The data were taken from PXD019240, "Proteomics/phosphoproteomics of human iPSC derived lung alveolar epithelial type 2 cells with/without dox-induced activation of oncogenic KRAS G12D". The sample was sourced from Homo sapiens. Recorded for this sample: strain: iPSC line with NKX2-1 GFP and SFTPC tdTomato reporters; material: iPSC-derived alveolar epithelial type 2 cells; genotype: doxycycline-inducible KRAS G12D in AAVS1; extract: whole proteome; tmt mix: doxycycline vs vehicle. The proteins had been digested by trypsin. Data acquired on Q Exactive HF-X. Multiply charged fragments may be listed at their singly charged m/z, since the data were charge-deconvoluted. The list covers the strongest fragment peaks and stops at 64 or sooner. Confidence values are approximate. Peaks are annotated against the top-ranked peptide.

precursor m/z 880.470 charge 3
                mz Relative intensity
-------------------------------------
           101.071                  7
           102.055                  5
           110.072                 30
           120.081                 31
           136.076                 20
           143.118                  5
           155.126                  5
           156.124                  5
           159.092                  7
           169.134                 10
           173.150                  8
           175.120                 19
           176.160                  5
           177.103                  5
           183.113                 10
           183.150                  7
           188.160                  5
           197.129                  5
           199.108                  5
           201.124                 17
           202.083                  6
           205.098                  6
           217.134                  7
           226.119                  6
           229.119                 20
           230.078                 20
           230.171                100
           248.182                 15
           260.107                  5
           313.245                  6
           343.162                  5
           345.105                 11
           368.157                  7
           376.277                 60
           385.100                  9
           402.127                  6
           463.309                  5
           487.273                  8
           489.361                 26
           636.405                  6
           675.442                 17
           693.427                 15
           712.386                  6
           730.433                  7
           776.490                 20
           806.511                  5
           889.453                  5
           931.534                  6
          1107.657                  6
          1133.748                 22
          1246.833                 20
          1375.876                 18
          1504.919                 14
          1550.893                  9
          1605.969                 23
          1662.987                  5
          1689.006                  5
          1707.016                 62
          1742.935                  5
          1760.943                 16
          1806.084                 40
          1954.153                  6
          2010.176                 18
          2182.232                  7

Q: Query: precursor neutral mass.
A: That works out to 2638.388 Da: (m/z − 1.00728) × 3.

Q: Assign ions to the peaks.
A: y1 +K[TMT6plex] at 376.277; y2 +I at 489.361; y3 +W at 675.442; y4 +T at 776.490; y5 +K[TMT6plex] at 1133.748; y6 +L at 1246.833; y7 +E at 1375.876; y8 +E at 1504.919; y9 +T at 1605.969; y10 +T at 1707.016; y11 +V at 1806.084; y13 +GF at 2010.176; y15 +GD at 2182.232; b2 +ID at 229.119; b3 +N at 343.162; y10-H2O at 1689.006; a2 at 201.124; int. GF-CO at 177.103; int. DN-CO at 202.083; int. GF at 205.098; int. DN at 230.078; int. DND at 345.105; int. DNDG at 402.127; imm(E) at 102.055; imm(F) at 120.081; imm(W) at 159.092; intact tag at 230.171

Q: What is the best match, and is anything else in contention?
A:
- IDNDGDGFVTTEELK[TMT6plex]TWIK[TMT6plex] - 0.99

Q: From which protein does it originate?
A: Reticulocalbin-1 (RCN1, Q15293), residues 91 to 109.

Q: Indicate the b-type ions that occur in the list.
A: b2 and b3.

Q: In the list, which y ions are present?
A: y1, y2, y3, y4, y5, y6, y7, y8, y9, y10, y11, y13 and y15.

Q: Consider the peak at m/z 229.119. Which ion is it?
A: m/z 229.119 is labelled b2, which refers to the first 2 residues (ID), charge 1+.